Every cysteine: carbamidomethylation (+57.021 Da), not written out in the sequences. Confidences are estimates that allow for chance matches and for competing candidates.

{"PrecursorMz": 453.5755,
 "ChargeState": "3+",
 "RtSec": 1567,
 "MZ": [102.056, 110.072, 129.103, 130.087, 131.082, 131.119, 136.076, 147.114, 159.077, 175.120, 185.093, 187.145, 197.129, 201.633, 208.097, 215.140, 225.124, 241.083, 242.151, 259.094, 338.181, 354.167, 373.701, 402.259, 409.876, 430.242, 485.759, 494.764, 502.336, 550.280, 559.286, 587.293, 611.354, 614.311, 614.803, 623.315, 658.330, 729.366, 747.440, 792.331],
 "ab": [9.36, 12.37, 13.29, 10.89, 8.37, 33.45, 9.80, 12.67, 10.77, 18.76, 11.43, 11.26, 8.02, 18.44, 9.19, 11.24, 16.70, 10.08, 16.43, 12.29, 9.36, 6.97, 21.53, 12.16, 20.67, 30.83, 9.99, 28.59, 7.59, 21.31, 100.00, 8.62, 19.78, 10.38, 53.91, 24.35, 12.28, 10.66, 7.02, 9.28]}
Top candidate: LQEELAASDRAR (prob. 0.99)
PTMs: none | Molecular formula: C55H95N19O21 | Calculated monoisotopic mass: 1357.6950 Da | Mass error: +7.1 ppm | Share of listed intensity explained: 70% | Protein match: Myosin-14 (MYH14, Q7Z406) | Neutral mass: 1357.705 Da
Fragment annotation:
- imm E, 102.06
- int. AS-CO, 131.08
- int. AS, 159.08
- y(1), 175.12
- y(3)^2, 201.63
- b(2)-NH3, 225.12
- int. EE-H2O, 241.08
- b(2), 242.15
- int. EE, 259.09
- y(6)^2, 338.18
- b(3)-NH3, 354.17
- y(7)^2, 373.70
- y(3), 402.26
- y(8)^2, 430.24
- y(9)-H2O^2, 485.76
- y(9)^2, 494.76
- y(10)-H2O^2, 550.28
- y(10)^2, 559.29
- y(5)-NH3, 587.29
- y(11)-H2O^2, 614.31
- y(11)-NH3^2, 614.80
- y(11)^2, 623.32
- y(6)-NH3, 658.33
- y(7)-NH3, 729.37

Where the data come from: Sample from Homo sapiens. Sample details: method: Q Exactive, LC-MS/MS. Enzymatic digestion was performed using trypsin. Ions fragmented via HCD.